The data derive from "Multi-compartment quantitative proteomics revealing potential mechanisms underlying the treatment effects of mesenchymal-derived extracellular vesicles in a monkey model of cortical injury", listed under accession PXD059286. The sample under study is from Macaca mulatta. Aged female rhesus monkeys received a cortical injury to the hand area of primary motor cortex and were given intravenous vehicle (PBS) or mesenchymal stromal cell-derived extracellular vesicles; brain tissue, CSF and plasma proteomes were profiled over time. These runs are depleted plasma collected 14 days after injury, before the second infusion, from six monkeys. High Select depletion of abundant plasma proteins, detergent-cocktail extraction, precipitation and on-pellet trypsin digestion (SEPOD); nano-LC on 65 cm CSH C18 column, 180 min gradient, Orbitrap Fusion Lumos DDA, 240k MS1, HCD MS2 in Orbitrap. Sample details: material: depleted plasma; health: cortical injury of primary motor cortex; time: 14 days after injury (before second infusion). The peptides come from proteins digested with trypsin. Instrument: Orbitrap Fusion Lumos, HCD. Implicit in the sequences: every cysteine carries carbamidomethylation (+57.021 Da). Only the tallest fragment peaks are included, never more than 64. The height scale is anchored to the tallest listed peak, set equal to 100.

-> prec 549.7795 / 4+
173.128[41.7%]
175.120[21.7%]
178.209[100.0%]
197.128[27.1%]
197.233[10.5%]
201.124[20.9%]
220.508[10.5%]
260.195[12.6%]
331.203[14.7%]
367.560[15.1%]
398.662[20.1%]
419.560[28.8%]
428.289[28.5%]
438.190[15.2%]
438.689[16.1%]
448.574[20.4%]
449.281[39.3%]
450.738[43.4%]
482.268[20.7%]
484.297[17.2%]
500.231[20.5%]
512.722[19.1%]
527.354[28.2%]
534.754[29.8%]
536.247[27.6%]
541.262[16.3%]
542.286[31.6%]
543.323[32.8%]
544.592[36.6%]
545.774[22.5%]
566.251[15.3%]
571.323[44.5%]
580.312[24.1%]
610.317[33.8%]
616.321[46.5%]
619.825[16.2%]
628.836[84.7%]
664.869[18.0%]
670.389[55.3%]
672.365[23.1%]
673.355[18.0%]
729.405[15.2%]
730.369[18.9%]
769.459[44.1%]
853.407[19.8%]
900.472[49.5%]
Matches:
* (-18.01)-ELKEQQDSPGDKDFLHSLK (confidence 0.30)
What each peak is: y2 (260.20); y4 (484.30); y10²⁺ (580.31); y11²⁺ (628.84); y11³⁺ (419.56); y12³⁺ (448.57); b4 (482.27); b5 (610.32); b7 (853.41); y11-H2O²⁺ (619.83); a2 (197.13)